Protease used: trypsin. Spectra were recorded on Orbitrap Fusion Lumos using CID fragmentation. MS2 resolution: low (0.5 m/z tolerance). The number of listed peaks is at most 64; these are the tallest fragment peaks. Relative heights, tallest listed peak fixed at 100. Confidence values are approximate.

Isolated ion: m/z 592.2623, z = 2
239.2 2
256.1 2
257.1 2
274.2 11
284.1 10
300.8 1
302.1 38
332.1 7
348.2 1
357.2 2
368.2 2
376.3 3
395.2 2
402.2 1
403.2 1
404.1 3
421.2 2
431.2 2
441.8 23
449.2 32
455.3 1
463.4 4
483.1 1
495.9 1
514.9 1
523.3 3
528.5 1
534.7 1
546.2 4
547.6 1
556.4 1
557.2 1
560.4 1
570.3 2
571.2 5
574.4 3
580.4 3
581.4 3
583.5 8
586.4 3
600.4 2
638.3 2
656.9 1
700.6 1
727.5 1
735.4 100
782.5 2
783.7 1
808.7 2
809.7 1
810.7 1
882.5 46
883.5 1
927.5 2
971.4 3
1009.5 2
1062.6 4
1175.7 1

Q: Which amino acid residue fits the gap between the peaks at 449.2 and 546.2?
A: Here the gap is 97.0, a match for proline (P) with its residue mass of 97.1.

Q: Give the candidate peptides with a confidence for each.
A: DWFPDQGYR - near certain

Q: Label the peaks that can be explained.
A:
| m/z | ion |
|---|---|
| 274.2 | a2 |
| 284.1 | b2-H2O |
| 302.1 | b2 |
| 395.2 | y3 |
| 431.2 | b3-H2O |
| 441.8 | y7^2+ |
| 449.2 | b3 |
| 523.3 | y4 |
| 546.2 | b4 |
| 583.5 | parent-H2O^2+ |
| 638.3 | y5 |
| 735.4 | y6 |
| 882.5 | y7 |
| 883.5 | y7 13C |

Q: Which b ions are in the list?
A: b2, b3 and b4.

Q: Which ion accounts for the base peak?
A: For m/z 735.4, the assignment is y6: the last 6 residues (PDQGYR), charge 1+.

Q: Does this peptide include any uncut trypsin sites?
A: No.